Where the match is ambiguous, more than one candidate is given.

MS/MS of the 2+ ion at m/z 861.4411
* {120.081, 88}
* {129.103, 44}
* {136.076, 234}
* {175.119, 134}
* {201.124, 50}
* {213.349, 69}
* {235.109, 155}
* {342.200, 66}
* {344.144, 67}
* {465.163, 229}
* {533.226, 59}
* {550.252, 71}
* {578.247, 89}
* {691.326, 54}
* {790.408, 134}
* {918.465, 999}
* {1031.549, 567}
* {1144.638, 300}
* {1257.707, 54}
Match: YADDILIGASSIEQAR
Confidence: very likely
Formula: C74H120N20O27
Order not shown by the fragments: Y1-A2, G8-A9, S10-A15
Fragment assignments: y_1 = 175.119 | y_7 = 790.408 | y_9 = 918.465 | y_10 = 1031.549 | y_11 = 1144.638 | y_12 = 1257.707 | b_2 = 235.109 | b_4 = 465.163 | b_5 = 578.247 | b_6 = 691.326 | a_5 = 550.252 | int. SI = 201.124 | int. DIL = 342.200 | int. DDI = 344.144 | imm. Y = 136.076

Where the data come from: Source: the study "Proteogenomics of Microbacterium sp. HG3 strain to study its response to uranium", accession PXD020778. The sample was obtained from Microbacterium sp. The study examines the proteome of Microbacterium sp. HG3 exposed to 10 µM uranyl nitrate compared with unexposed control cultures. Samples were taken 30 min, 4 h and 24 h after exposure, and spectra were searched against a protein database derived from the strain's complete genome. Proteolysis was carried out with trypsin. Instrument: Q Exactive HF.